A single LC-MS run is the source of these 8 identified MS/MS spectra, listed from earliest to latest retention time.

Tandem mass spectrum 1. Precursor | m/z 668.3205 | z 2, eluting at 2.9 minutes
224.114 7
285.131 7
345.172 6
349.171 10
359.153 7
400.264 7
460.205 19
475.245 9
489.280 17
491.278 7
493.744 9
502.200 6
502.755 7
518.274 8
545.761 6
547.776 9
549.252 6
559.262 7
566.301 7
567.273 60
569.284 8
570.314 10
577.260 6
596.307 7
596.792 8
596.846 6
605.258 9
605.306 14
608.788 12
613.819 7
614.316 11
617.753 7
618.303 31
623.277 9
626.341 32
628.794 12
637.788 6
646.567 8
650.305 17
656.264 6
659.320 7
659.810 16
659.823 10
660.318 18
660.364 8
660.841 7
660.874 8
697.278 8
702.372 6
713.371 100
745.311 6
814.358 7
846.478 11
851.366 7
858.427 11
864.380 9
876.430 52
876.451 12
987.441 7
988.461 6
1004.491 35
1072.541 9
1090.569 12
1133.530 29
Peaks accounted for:
y4+ 489.28
y5+ 626.34
y6+ 713.37
y7+ 876.43
y8+ 1004.49
y8++ 502.76
y9+ 1133.53
y9++ 567.27
b4+ 460.21
b5+ 623.28
y7-H2O+ 858.43
y8-H2O++ 493.74
y10-H2O++ 608.79
b5-H2O+ 605.26
parent-H2O++ 659.32
parent-NH3++ 659.81
parent-H2O++ 13C 659.82
Suggested sequence: TTEQYSHNTVR 99%
Mods: none
Calculated monoisotopic mass: 1334.6215 Da
Precursor neutral mass: 1334.626 Da
Order not shown by the fragments: N8-R11

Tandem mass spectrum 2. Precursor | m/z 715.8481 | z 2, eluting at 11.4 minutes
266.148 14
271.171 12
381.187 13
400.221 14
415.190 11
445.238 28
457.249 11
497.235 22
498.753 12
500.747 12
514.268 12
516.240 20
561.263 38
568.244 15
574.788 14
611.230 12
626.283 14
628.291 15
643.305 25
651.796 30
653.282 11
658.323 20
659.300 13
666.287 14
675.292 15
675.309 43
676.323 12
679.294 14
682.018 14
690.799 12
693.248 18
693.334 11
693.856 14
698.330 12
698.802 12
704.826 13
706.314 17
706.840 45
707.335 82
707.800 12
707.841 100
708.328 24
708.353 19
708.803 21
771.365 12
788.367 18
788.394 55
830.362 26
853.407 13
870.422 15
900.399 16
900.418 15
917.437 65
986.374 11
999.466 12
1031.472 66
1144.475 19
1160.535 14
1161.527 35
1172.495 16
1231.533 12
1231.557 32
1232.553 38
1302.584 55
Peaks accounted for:
y5+ 561.26
y6+ 675.31
y7+ 788.39
y8+ 917.44
y9+ 1031.47
y9++ 516.24
y10+ 1160.54
y11+ 1231.56
y12+ 1302.58
y12++ 651.80
b4+ 400.22
b5+ 514.27
b6+ 643.31
b8+ 870.42
b9+ 999.47
y4-NH3+ 415.19
y7-NH3+ 771.37
y8-NH3+ 900.40
b5-NH3+ 497.24
b6-NH3+ 626.28
b8-NH3+ 853.41
parent-H2O++ 706.84
parent-NH3++ 707.34
parent-NH3++ 13C 707.84
y11+ 13C 1232.55
Suggested sequence: KAAENELNEAADR 99%
Mods: none
Calculated monoisotopic mass: 1429.6797 Da
Precursor neutral mass: 1429.682 Da
Order not shown by the fragments: A10-R13

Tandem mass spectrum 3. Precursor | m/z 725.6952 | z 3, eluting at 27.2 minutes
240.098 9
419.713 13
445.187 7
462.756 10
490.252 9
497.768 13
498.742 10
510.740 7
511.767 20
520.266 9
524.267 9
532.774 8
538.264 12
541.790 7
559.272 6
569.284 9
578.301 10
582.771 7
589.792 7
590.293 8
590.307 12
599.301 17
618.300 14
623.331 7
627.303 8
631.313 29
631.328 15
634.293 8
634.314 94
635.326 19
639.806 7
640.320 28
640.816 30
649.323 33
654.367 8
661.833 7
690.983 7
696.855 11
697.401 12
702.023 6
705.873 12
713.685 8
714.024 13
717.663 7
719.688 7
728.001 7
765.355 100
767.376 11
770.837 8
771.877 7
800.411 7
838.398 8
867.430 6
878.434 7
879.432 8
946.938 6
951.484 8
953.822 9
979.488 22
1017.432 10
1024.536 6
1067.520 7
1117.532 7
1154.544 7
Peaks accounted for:
y6+ 634.31
y7+ 765.36
y8+ 878.43
y9+ 979.49
y9++ 490.25
b7+ 838.40
b7++ 419.71
b8+ 951.48
b9++ 511.77
b12++ 649.32
b13++ 705.87
b11-H2O++ 589.79
b11-NH3++ 590.29
b12-H2O++ 640.32
b12-NH3++ 640.82
b13-H2O++ 696.86
parent-H2O+++ 719.69
y8+ 13C 879.43
Suggested sequence: LKHEDTNLASSTIMGSNTQK 90%
Mods: none
Calculated monoisotopic mass: 2174.0637 Da
Precursor neutral mass: 2174.064 Da
Order not shown by the fragments: L1-N7, G15-K20

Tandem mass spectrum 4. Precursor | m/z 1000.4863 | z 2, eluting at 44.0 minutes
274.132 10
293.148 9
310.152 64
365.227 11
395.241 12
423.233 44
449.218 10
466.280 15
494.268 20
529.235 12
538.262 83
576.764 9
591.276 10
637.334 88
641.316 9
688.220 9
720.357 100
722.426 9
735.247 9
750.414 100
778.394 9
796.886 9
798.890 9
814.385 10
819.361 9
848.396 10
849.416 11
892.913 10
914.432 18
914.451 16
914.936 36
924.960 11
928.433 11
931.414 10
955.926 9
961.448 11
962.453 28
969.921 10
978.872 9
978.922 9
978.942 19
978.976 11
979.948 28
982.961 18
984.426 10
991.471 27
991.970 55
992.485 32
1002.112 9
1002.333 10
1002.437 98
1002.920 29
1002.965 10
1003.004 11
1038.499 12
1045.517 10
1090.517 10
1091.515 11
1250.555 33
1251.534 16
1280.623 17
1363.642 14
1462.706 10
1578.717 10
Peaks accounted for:
y4+ 494.27
y6+ 720.36
y8+ 962.45
y9+ 1090.52
y10+ 1250.56
y11+ 1363.64
y12+ 1462.71
y15++ 914.43
b3+ 310.15
b4+ 423.23
b5+ 538.26
b6+ 637.33
b7+ 750.41
b9+ 1038.50
b11+ 1280.62
a4+ 395.24
parent-H2O++ 991.47
parent-NH3++ 991.97
y15++ 13C 914.94
y9+ 13C 1091.52
Suggested sequence: ATHIDVLC(cam)QNQPEEFAK 99%
Mods: carbamidomethylation on C8
Calculated monoisotopic mass: 1998.9469 Da
Precursor neutral mass: 1998.958 Da
Order not shown by the fragments: A1-T2, N10-Q11, P12-E13, E14-K17

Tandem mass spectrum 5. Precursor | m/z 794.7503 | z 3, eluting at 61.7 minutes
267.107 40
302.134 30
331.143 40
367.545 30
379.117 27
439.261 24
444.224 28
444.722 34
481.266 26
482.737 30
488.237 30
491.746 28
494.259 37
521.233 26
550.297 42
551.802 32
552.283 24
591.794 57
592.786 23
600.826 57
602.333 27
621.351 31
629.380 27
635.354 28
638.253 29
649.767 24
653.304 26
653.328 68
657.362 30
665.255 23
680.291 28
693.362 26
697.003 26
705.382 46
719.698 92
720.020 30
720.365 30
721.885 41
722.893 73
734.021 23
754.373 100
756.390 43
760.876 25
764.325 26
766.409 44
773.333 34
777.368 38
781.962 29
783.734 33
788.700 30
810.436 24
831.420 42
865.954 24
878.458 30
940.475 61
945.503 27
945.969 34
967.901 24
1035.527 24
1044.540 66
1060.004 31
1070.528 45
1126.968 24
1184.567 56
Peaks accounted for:
y5+ 653.33
y6+ 754.37
y8+ 940.48
y10++ 591.79
b6+ 693.36
b8++ 444.22
b10++ 550.30
b11++ 600.83
b12++ 657.36
b13++ 721.89
b14-H2O++ 756.39
Suggested sequence: ILHEAEGHVITIESVTSEVYR 90%
Mods: none
Calculated monoisotopic mass: 2381.2227 Da
Precursor neutral mass: 2381.229 Da
Order not shown by the fragments: I1-E6, G7-H8, V9-I10, S14-V15, S17-R21

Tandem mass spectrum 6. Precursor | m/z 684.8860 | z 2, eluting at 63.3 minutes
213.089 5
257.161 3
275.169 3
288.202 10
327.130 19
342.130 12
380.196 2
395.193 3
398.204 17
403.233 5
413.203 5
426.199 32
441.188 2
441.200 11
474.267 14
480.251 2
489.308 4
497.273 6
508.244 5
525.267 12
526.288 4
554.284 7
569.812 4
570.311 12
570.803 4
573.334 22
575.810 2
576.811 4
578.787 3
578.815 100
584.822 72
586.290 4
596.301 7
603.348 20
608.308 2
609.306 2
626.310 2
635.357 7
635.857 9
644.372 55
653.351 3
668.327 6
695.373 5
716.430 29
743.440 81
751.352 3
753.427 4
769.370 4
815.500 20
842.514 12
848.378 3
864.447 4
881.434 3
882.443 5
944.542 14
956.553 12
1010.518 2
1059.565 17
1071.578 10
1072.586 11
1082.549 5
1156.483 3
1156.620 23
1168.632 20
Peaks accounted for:
y2+ 275.17
y4+ 489.31
y5+ 603.35
y6+ 716.43
y7+ 815.50
y8+ 944.54
y9+ 1059.57
y10+ 1156.62
y10++ 578.82
y11++ 635.36
b5+ 554.28
b6+ 653.35
y2-H2O+ 257.16
y10-H2O++ 569.81
a5+ 526.29
PDE internal 342.13
PDEV internal 441.20
PDEVLN internal 668.33
y11++ 13C 635.86
Suggested sequence: VLPDEVLNTLQK 90%
Mods: none
Calculated monoisotopic mass: 1367.7660 Da
Precursor neutral mass: 1367.757 Da
Order not shown by the fragments: T9-L10, Q11-K12

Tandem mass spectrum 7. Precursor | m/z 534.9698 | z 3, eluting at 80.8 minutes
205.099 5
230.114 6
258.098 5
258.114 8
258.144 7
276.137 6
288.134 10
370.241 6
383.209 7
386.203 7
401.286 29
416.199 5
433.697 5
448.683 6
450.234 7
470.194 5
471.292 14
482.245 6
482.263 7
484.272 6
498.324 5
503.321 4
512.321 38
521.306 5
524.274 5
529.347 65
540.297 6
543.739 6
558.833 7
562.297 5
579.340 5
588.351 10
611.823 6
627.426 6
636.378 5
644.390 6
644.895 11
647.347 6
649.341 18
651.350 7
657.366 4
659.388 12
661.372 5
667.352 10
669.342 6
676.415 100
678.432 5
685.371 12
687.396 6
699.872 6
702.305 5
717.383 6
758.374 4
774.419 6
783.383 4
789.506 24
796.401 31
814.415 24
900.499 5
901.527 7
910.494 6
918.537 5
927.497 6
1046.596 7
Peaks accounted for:
y3+ 401.29
y4+ 529.35
y5+ 676.42
y6+ 789.51
y7+ 918.54
y8+ 1046.60
y10++ 644.39
b5+ 685.37
b6+ 814.42
b7+ 927.50
y4-NH3+ 512.32
y5-NH3+ 659.39
y7-NH3+ 901.53
y9-NH3++ 579.34
b5-H2O+ 667.35
b6-H2O+ 796.40
b10-H2O++ 649.34
a2+ 288.13
FQ internal 276.14
KQE internal 386.20
Suggested sequence: EWIKQEIFQLLR 99%
Mods: none
Calculated monoisotopic mass: 1601.8930 Da
Precursor neutral mass: 1601.888 Da
Order not shown by the fragments: E1-W2, I3-K4, L10-R12

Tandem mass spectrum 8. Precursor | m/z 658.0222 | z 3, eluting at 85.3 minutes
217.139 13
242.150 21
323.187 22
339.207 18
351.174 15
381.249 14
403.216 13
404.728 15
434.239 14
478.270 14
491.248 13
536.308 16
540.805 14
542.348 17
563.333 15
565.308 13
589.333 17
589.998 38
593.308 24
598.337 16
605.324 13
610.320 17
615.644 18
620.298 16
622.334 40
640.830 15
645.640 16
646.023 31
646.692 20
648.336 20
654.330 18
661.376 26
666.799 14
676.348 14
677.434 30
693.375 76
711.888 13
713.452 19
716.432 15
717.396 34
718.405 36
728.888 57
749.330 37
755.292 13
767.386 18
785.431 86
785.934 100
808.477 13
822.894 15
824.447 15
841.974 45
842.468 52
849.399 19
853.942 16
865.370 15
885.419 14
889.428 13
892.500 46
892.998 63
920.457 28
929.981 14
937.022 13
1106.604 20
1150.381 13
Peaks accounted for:
y4+ 563.33
y6+ 717.40
y9+ 1106.60
y10++ 622.33
y12++ 693.38
y13++ 728.89
y14++ 785.43
y15++ 841.97
y16++ 892.50
b4+ 403.22
y14++ 13C 785.93
y15++ 13C 842.47
y16++ 13C 893.00
Suggested sequence: TSTILAAAHELFGPQLFR 90%
Mods: none
Calculated monoisotopic mass: 1971.0578 Da
Precursor neutral mass: 1971.045 Da
Order not shown by the fragments: T1-S2, E10-F12, G13-P14, Q15-R18

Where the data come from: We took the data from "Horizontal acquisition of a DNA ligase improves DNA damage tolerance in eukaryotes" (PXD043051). In terms of species, the sample is from Adineta vaga. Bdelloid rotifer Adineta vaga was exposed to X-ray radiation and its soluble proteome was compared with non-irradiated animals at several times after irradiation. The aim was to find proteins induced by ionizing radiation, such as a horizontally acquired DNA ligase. The sample: material: whole animal soluble protein extract. Peptides were produced with trypsin as the protease. Tandem mass spectra were obtained on timsTOF Pro.